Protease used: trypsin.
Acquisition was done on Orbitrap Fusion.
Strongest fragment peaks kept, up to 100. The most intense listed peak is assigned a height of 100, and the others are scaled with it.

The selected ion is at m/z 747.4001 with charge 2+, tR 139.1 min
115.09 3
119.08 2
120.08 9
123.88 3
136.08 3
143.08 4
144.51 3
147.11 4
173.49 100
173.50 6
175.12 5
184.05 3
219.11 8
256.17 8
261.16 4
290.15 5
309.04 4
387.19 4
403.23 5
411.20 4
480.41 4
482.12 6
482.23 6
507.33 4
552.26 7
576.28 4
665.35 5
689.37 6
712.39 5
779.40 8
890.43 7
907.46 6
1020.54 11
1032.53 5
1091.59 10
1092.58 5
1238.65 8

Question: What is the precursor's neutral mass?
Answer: The expression (m/z − 1.00728) × 2 evaluates to 1492.786 Da.

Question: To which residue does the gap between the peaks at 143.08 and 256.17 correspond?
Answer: The observed gap, 113.09, agrees with the residue mass of leucine or isoleucine (L/I), 113.08.

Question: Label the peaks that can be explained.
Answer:
147.11 y1
552.26 y4
665.35 y5
779.40 y6
907.46 y7
1020.54 y8
1091.59 y9
1238.65 y10
143.08 b2
256.17 b3
403.23 b4
387.19 y3-H2O
890.43 y7-NH3
115.09 a2
120.08 imm(F)

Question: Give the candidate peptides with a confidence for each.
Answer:
- AALFALQNLFEEK - 0.99

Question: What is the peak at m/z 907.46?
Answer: m/z 907.46: y7, the last 7 residues (QNLFEEK), charge 1+.

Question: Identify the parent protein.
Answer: Methionine synthase (MTR, Q99707), residues 204 to 216.

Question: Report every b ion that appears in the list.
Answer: b2, b3 and b4.

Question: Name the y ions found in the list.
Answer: y1, y4, y5, y6, y7, y8, y9 and y10.